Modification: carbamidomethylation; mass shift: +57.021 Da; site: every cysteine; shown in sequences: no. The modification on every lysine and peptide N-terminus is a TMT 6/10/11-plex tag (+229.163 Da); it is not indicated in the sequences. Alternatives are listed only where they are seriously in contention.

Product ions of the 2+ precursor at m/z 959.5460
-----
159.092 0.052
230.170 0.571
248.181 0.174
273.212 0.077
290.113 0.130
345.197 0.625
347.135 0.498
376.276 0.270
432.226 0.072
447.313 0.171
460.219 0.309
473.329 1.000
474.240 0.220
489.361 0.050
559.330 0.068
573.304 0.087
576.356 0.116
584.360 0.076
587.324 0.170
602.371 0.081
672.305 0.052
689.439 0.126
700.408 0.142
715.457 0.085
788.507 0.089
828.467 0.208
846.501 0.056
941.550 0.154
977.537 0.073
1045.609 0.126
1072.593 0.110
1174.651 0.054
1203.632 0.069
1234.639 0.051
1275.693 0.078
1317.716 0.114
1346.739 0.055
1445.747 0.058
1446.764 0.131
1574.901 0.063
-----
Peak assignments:
ion	m/z
intact tag	230.17
b1	345.20
y1	376.28
y2	473.33
b2	474.24
a3	559.33
y3-H2O	584.36
b3	587.32
y3	602.37
b4	700.41
y4	715.46
b5	828.47
y5	846.50
b6	941.55
y6	977.54
b7	1072.59
b8	1203.63
b10	1445.75
Proposed sequence: N[Deamidated]EILQLMMLEPK
Estimated confidence: very high
Modified residues: deamidation on N1
Monoisotopic mass: 1917.0721 Da
Mass error: +2.8 ppm
Intensity explained: 60%
Bonds covered: 11 of 11
Measured neutral mass: 1917.077 Da
Residues the ladder does not order: none

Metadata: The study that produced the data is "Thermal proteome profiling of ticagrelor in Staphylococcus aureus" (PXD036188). Sample: Staphylococcus aureus. Cells or lysate treated with ticagrelor doses, heated across a temperature range; soluble protein collected, processed by modified SP3, trypsin-digested, TMT-labelled, analysed by shotgun LC-MS/MS on a Q Exactive Orbitrap. The sample: tmt mix: ticagrelor doses and temperatures (2D thermal proteome profiling). Proteins were subjected to digestion with trypsin. Run on Q Exactive.